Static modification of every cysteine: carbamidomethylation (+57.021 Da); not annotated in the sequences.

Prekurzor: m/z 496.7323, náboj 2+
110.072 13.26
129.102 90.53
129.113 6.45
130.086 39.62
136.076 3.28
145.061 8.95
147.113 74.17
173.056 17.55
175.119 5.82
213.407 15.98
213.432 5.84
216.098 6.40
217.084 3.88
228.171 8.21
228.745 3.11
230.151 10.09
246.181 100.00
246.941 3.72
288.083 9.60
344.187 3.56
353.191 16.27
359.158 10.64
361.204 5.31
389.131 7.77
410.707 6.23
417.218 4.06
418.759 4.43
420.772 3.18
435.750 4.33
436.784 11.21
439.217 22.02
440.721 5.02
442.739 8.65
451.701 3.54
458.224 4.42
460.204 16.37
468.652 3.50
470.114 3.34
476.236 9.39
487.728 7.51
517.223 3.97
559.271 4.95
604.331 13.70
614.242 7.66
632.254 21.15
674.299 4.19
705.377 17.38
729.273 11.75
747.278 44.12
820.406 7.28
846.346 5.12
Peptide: DGDTKDDVK [very strong, 99%]
Modifications: none
Precursor error: +4.3 ppm
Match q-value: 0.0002
Protein: Eukaryotic translation initiation factor 5A-1 (HYP2, P23301)
Location: 106-114
Taxon: Saccharomyces cerevisiae
Residues the ladder does not order: none
Marked peaks: 147.113 [y1 +K] | 246.181 [y2 +V] | 361.204 [y3 +D] | 476.236 [y4 +D] | 604.331 [y5 +K] | 705.377 [y6 +T] | 353.191 [y6++] | 820.406 [y7 +D] | 410.707 [y7++] | 439.217 [y8++ +G] | 173.056 [b2 +DG] | 288.083 [b3 +D] | 389.131 [b4 +T] | 517.223 [b5 +K] | 632.254 [b6 +D] | 747.278 [b7 +D] | 846.346 [b8 +V] | 129.102 [y1-H2O] | 130.086 [y1-NH3] | 228.171 [y2-H2O] | 458.224 [y4-H2O] | 614.242 [b6-H2O] | 729.273 [b7-H2O] | 145.061 [a2] | 487.728 [precursor-H2O++] | 217.084 [int. DT] | 230.151 [int. TK] | 359.158 [int. KDD] | 460.204 [int. DTKD]

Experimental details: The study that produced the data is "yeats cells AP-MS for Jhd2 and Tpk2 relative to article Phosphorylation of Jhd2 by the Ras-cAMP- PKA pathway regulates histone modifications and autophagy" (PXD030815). Species sampled: Saccharomyces cerevisiae. The study asks how glucose availability, via the Ras-cAMP-PKA pathway, regulates histone H3K4 trimethylation through phosphorylation of the demethylase Jhd2 by the PKA subunit Tpk2. Affinity purification-mass spectrometry of tagged Jhd2 and Tpk2 from yeast was used to find interacting proteins and to map Jhd2 phosphorylation sites (S321, S340). Sample conditions: material: affinity-purified protein complexes from cell lysate; medium: YPD rich medium; time: grown to OD600 1.0; extract: anti-FLAG or IgG bead affinity purification, on-bead trypsin digest. Proteins were digested with trypsin. Spectra from Q Exactive HF, fragmentation method HCD.